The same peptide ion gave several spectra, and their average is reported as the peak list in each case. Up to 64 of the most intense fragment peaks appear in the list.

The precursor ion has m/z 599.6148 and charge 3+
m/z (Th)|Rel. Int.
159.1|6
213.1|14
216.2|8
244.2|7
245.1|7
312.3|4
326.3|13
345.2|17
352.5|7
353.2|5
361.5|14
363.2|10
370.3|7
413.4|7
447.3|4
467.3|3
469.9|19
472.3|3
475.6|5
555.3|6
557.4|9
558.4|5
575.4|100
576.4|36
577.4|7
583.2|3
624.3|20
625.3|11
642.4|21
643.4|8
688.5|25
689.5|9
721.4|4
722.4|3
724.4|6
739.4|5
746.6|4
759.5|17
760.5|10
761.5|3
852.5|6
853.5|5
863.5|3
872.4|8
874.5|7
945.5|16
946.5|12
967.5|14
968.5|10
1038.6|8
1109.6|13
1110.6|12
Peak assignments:
- y3, 363.2
- y5, 575.4
- y6, 688.5
- y7, 759.5
- y9, 945.5
- b2, 244.2
- b6, 642.4
- b7, 739.4
- b7²⁺, 370.3
- b8, 852.5
- b9, 967.5
- b10, 1038.6
- b11, 1109.6
- y5-H2O, 557.4
- b6-H2O, 624.3
- b7-H2O, 721.4
- y5 isotope, 576.4
- b6 isotope, 643.4
- y6 isotope, 689.5
- y7 isotope, 760.5
- y9 isotope, 946.5
- b9 isotope, 968.5
- b11 isotope, 1110.6
Candidate: NESHSSPIDAALPDESK
Certainty: 0.99
PTMs: none

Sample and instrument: The sample is from Zea mays. These are HCD spectra. MS2 resolution: low (0.5 m/z tolerance).